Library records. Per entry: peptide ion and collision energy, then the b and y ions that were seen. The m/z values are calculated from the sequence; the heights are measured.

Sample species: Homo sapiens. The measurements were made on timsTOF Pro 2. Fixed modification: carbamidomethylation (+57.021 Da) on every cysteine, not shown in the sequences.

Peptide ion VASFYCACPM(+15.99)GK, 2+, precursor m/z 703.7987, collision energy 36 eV
258.145 | 90 [b3]
351.170 | 60 [y3]
405.213 | 31 [b4]
448.222 | 95 [y4]
568.277 | 53 [b5]
608.253 | 83 [y5]
679.290 | 87 [y6]
839.321 | 89 [y7]
959.375 | 58 [b8]
1002.384 | 100 [y8]
1149.453 | 13 [y9]
1203.463 | 33 [b10]
1236.485 | 39 [y10]
1307.522 | 23 [y11]

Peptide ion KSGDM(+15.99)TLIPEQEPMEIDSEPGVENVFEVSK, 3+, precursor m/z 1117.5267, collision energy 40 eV
234.145 | 57 [y2]
609.324 | 76 [y5]
721.845 | 100 [b13++]
862.434 | 55 [b8]
1073.980 | 35 [b19++]
1204.621 | 79 [y11]
1245.073 | 5 [y22++]
1535.722 | 26 [y14]
1648.806 | 13 [y15]

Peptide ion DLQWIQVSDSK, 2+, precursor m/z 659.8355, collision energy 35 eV
229.118 | 47 [b2]
349.172 | 50 [y3]
357.177 | 43 [b3]
436.204 | 51 [y4]
535.272 | 56 [y5]
663.331 | 44 [y6]
776.415 | 100 [y7]
883.467 | 34 [b7]
962.494 | 71 [y8]

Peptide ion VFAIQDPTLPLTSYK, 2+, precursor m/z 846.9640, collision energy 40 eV
247.144 | 41 [b2]
318.181 | 79 [b3]
431.265 | 61 [b4]
498.256 | 65 [y4]
559.324 | 100 [b5]
611.340 | 61 [y5]
674.351 | 53 [b6]
708.393 | 82 [y6]
771.404 | 5 [b7]
821.477 | 43 [y7]
872.451 | 45 [b8]
922.524 | 53 [y8]
985.535 | 22 [b9]
1019.577 | 60 [y9]
1082.588 | 38 [b10]
1134.604 | 47 [y10]
1262.663 | 68 [y11]

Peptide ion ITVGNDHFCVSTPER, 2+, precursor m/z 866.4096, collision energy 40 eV
401.214 | 100 [y3]
485.272 | 29 [b5]
502.262 | 46 [y4]
589.294 | 49 [y5]
737.358 | 95 [b7]
848.393 | 57 [y7]
884.426 | 62 [b8]
995.461 | 24 [y8]
1331.605 | 35 [b12]

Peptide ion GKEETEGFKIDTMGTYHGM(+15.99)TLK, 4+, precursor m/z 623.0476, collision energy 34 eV
315.166 | 43 [b3]
483.739 | 67 [y8++]
503.746 | 91 [b9++]
508.280 | 29 [y4]
512.250 | 43 [y9++]
545.257 | 76 [b5]
565.301 | 100 [y5]
628.294 | 4 [y11++]
674.299 | 69 [b6]
685.808 | 66 [y12++]
702.360 | 36 [y6]
731.321 | 78 [b7]
742.350 | 58 [y13++]
806.397 | 68 [y14++]
812.880 | 69 [b15++]
865.424 | 54 [y7]
878.389 | 74 [b8]
908.442 | 29 [y16++]
1006.484 | 34 [b9]
1023.487 | 34 [y18++]
1119.568 | 30 [b10]

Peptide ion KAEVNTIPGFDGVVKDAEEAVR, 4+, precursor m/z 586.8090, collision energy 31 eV
302.158 | 13 [y5++]
322.174 | 17 [b6++]
329.182 | 12 [b3]
345.224 | 15 [y3]
428.250 | 23 [b4]
459.238 | 13 [y8++]
474.267 | 3 [y4]
508.772 | 18 [y9++]
542.293 | 12 [b5]
558.306 | 20 [y10++]
586.801 | 29 [b11++]
586.817 | 12 [y11++]
603.310 | 14 [y5]
615.312 | 13 [b12++]
643.341 | 83 [b6]
644.331 | 12 [y12++]
674.347 | 23 [y6]
717.865 | 11 [y13++]
746.376 | 17 [y14++]
756.425 | 12 [b7]
789.374 | 15 [y7]
794.902 | 100 [y15++]
851.444 | 10 [y16++]
910.499 | 8 [b9]
917.469 | 8 [y8]
1016.537 | 10 [y9]
1115.605 | 7 [y10]
1172.595 | 7 [b11]
1172.627 | 7 [y11]
1287.654 | 8 [y12]
1434.722 | 4 [y13]